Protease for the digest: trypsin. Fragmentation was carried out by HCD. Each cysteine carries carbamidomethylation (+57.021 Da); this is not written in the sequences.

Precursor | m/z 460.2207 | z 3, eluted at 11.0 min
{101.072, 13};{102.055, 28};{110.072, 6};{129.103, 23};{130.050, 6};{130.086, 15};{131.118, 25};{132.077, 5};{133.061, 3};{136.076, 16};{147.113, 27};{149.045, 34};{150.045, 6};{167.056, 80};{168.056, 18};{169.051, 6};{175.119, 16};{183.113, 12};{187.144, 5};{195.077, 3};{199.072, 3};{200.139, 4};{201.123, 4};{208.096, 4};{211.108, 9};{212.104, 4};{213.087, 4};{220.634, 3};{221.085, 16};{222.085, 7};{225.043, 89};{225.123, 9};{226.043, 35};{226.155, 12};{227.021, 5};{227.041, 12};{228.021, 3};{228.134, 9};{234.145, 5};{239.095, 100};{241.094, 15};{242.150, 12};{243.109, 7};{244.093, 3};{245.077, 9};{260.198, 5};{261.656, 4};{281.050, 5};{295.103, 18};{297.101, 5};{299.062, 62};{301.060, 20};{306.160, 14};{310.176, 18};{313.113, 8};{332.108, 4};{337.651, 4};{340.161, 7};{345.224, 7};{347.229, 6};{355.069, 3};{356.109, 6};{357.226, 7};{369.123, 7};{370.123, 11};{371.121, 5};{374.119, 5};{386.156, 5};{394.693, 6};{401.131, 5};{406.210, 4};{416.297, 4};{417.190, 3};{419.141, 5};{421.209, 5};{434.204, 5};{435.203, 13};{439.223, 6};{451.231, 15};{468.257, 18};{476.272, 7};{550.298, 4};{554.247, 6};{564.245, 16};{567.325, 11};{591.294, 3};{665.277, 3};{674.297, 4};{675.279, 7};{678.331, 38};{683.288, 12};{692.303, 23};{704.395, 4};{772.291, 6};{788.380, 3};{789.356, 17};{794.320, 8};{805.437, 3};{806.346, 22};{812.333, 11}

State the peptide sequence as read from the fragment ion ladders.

Converting the precursor at m/z 460.2207 (3+) to neutral mass gives 1377.640 Da.

The y-ion series, read from the C-terminus, with a start of 19.018 (water plus a proton):
y1 147.113: +128.095 = K
y2 310.176: +163.063 = Y
y3 439.223: +129.047 = E
y4 554.247: +115.024 = D
y5 683.288: +129.041 = E
y6 812.333: +129.045 = E
Delta mass, final y ion to intact peptide (MH+): 566.31 = a gap, left open

b ladder as read from the N-terminus, with a proton (1.007) as the base:
b2 226.155: +225.148 = a gap, perhaps K + P
b4 468.257: +242.102 = a gap, perhaps N + Q
b5 567.325: +99.068 = V

Reading, N- to C-terminus: <gap 225.148><gap 242.102>VEEDEYK (unresolved stretches are given as masses).

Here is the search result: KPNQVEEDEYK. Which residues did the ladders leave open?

225.148: KP, 225.148 by calculation
242.102: NQ, 242.102 by calculation
The peptide's calculated mass is 1377.641 Da.

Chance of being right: 99%
Peak labels: 101.072 immonium Q, 102.055 immonium E, 129.103 y1-H2O, 130.086 y1-NH3, 136.076 immonium Y, 147.113 y1, 211.108 y3-H2O++, 226.155 b2, 310.176 y2, 421.209 y3-H2O, 439.223 y3, 451.231 b4-NH3, 468.257 b4, 550.298 b5-NH3, 554.247 y4, 567.325 b5, 665.277 y5-H2O, 683.288 y5, 794.320 y6-H2O, 812.333 y6